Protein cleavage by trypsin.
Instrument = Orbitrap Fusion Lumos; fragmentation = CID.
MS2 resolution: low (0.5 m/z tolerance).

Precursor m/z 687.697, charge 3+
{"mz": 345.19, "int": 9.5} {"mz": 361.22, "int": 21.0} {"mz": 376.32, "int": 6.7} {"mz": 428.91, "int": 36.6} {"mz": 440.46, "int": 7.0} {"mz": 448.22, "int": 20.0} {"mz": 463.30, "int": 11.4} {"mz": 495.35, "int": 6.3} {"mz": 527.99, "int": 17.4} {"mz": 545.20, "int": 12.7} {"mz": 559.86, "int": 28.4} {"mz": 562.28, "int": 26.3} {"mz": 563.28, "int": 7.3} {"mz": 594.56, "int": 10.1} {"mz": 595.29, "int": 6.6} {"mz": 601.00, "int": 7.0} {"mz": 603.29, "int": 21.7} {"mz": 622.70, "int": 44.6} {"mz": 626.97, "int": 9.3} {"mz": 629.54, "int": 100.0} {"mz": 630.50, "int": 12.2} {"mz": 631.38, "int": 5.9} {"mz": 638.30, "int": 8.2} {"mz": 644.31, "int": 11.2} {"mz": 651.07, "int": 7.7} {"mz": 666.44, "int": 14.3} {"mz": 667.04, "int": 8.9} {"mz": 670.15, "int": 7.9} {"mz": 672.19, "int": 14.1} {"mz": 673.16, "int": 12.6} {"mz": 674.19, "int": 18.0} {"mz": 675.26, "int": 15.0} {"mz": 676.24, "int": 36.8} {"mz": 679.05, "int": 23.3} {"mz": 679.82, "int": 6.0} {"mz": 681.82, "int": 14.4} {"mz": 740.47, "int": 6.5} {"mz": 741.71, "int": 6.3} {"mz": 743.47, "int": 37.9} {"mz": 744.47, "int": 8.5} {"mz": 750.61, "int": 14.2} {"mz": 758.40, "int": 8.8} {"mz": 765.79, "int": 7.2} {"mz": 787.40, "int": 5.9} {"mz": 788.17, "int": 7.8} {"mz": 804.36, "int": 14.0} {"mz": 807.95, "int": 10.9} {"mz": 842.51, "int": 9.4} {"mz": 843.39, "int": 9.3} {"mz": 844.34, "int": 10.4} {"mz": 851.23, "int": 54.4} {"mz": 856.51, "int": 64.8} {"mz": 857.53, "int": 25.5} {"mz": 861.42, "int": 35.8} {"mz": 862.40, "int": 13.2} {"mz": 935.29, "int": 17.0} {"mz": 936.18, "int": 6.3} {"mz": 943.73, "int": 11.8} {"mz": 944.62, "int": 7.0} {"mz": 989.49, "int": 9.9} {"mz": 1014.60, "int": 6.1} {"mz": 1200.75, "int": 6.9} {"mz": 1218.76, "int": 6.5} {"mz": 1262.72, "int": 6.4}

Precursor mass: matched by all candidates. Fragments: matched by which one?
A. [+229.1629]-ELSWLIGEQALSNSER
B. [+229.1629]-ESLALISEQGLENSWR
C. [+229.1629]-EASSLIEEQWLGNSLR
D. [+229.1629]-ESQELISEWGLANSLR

Answer B: [+229.1629]-ESLALISEQGLENSWR. Looking at matched b and y ions, we get 0 for A, 15 for B, 1 for C and 5 for D.

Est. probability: 99%
Fragment annotation: y2 (361.22) | b6++ (428.91) | y3 (448.22) | y8++ (495.35) | b8-H2O++ (527.99) | y4-NH3 (545.20) | y9++ (559.86) | y4 (562.28) | y4 13C (563.28) | b9++ (601.00) | y10++ (603.29) | b10++ (629.54) | p-H2O+++ (681.82) | b5 (743.47) | b5 13C (744.47) | b12++ (750.61) | y6-NH3 (787.40) | y6 (804.36) | b14++ (851.23) | b6 (856.51) | b6 13C (857.53) | y7 (861.42) | y7 13C (862.40) | y8 (989.49) | b9 (1200.75)